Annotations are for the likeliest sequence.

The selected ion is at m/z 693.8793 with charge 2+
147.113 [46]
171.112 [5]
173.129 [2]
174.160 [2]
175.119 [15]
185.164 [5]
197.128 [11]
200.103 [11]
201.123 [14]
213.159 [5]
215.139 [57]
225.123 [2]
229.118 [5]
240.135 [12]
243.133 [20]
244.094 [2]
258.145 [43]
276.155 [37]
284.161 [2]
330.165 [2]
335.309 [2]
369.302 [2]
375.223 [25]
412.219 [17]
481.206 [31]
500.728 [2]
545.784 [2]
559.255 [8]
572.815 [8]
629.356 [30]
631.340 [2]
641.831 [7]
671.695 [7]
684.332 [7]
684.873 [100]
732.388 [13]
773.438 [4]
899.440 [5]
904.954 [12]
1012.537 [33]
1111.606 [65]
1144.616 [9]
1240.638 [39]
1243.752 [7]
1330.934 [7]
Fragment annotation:
ion	m/z
y1 +K	147.113
y2 +E	276.155
y3 +V	375.223
y9	1144.616
y9++	572.815
y10++ +L	629.356
b2 +EL	243.133
b7	899.440
b8 +I	1012.537
b9 +V	1111.606
b10 +E	1240.638
y2-H2O	258.145
b2-H2O	225.123
a2	215.139
prec-H2O++	684.873
IV-CO internal	185.164
VE-CO internal	201.123
IV internal	213.159
VE internal	229.118
Leading candidate: ELEIQ(+0.98)REIVEK 95%
Molecular formula: C60H103N15O22
Precursor mass error: +2.8 ppm
Order not shown by the fragments: E3-E7

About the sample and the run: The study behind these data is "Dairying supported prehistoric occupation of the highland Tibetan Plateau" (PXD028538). Recorded for this sample: extract: SP3 protein extraction, tryptic peptides. The peptides come from proteins digested with trypsin. MS instrument: Q Exactive.